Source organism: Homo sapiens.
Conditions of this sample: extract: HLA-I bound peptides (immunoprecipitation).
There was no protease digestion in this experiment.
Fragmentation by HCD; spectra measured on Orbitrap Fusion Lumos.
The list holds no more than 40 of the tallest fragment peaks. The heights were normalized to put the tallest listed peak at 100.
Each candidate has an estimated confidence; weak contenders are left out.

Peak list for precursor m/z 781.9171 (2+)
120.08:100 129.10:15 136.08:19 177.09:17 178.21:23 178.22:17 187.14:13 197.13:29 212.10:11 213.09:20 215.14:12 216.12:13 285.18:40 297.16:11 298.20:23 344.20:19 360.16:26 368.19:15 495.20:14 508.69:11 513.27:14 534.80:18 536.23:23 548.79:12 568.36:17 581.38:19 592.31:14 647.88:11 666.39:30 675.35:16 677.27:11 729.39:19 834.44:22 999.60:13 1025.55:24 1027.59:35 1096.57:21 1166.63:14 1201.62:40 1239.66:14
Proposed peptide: LTFPNGVKGLPDFAS (high, 90%)
Chemical formula: C73H111N17O21
Calculated monoisotopic mass: 1561.8140 Da
Mass error: +3.6 ppm
Intensity explained: 51%
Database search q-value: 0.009
Source protein: Peroxisomal 2,4-dienoyl-CoA reductase [(3E)-enoyl-CoA-producing] (DECR2, Q9NUI1)
Position in protein: 273-287
Residues the ladder does not order: L1-T2, P4-V7, K8-L10, P11-F13, A14-S15
Annotation: 120.08: Imm-F | 177.09: y2+ | 187.14: a2+ | 197.13: b2-H2O+ | 212.10: int(PN) | 213.09: int(PD) | 215.14: b2+ | 344.20: b3-H2O+ | 360.16: int(PDF) | 368.19: int(PNGV) | 536.23: y5+ | 592.31: y12-H2O++ | 729.39: b7+ | 834.44: y8+ | 999.60: a10+ | 1027.59: b10+ | 1201.62: y12+